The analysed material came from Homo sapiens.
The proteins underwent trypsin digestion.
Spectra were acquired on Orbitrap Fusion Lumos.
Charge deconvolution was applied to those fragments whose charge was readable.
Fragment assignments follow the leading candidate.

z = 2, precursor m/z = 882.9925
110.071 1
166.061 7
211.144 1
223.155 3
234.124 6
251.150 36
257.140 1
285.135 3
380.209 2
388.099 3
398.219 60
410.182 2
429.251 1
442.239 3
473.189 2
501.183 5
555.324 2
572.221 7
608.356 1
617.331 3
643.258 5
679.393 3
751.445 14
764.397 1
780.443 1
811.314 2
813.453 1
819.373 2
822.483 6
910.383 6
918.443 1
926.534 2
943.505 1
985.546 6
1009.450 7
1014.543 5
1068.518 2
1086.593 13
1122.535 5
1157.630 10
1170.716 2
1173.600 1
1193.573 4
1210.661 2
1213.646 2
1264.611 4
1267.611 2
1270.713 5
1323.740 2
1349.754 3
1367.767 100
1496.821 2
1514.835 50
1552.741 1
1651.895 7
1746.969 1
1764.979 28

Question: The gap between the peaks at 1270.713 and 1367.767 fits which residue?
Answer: Subtraction gives 97.054, which matches the residue mass of proline (P) (97.053).

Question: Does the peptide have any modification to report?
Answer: Yes, the peptide carries a heavy SILAC label on K16.

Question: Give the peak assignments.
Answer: [(442.239, "y4"), (555.324, "y5 +I"), (751.445, "y7 +PV"), (822.483, "y8 +A"), (985.546, "y9 +Y"), (1086.593, "y10 +T"), (1157.630, "y11 +A"), (1270.713, "y12 +L"), (1367.767, "y13 +P"), (1514.835, "y14 +F"), (1651.895, "y15 +H"), (251.150, "b2 +IH"), (398.219, "b3 +F"), (608.356, "b5 +PL"), (679.393, "b6 +A"), (780.443, "b7 +T"), (943.505, "b8 +Y"), (1014.543, "b9 +A"), (1210.661, "b11 +PV"), (1323.740, "b12 +I"), (1349.754, "y13-H2O"), (1496.821, "y14-H2O"), (380.209, "b3-H2O"), (223.155, "a2"), (1764.979, "prec"), (211.144, "int(PL)"), (257.140, "int(HF-CO)"), (285.135, "int(HF)"), (429.251, "int(FPLA)"), (617.331, "int(PLATYA)"), (110.071, "imm H")]

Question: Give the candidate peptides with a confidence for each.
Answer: IHFPLATYAPVISAEK[+8.0142]
Estimated probability: 0.99
Next best: nothing close

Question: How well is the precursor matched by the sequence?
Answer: Referenced to the computed m/z of 882.9924, the error is +0.2 ppm.

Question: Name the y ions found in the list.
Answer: y4, y5, y7, y8, y9, y10, y11, y12, y13, y14 and y15.

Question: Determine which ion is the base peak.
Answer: The peak at m/z 1367.767 is the ion y13, which here means the last 13 residues (PLATYAPVISAEK), charge 1+.

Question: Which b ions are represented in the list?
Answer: b2, b3, b5, b6, b7, b8, b9, b11 and b12.